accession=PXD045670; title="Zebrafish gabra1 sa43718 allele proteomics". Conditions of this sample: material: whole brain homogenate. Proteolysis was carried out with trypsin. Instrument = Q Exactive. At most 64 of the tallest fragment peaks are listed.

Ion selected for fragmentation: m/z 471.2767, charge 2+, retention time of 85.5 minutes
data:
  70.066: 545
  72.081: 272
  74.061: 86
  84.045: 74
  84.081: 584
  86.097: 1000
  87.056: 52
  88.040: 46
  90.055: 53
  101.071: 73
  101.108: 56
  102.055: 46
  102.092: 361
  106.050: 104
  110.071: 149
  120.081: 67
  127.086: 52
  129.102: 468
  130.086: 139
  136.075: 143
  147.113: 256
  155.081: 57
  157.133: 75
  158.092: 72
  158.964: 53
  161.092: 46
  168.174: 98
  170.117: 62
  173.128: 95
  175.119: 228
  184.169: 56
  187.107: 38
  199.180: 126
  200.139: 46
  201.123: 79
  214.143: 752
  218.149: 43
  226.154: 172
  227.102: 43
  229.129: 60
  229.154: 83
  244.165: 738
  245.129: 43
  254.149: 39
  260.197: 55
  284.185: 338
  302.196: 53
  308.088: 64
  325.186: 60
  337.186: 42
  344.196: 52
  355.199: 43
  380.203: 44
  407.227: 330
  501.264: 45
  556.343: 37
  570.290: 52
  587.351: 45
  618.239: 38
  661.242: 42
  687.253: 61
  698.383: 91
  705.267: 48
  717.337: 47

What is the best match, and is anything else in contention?
KPEPFVPK
Probability correct: 99%
Alternatives: none found

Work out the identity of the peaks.
P immonium at 70.066, V immonium at 72.081, E-H2O immonium at 84.045, K-NH3 immonium at 84.081, a1+ at 101.108, E immonium at 102.055, F immonium at 120.081, y1-H2O+ at 129.102, y1-NH3+ at 130.086, y1+ at 147.113, b2+ at 226.154, y2+ at 244.165, b3-H2O+ at 337.186, internal-PFV at 344.196, b3+ at 355.199, y7++ at 407.227, internal-PEPFV at 570.290, y5+ at 587.351, b6+ at 698.383

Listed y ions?
y1, y2, y5 and y7.

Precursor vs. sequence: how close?
m/z (calc) = 471.2764; error = +0.7 ppm.

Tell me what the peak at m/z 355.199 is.
m/z 355.199 is labelled b3+, which refers to the first 3 residues (KPE), charge 1+.

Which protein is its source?
Uncharacterized protein si:dkey-178k16.1 isoform X1 (si:dkey-178k16.1, A0AB32TJ90), residues 1083 to 1090.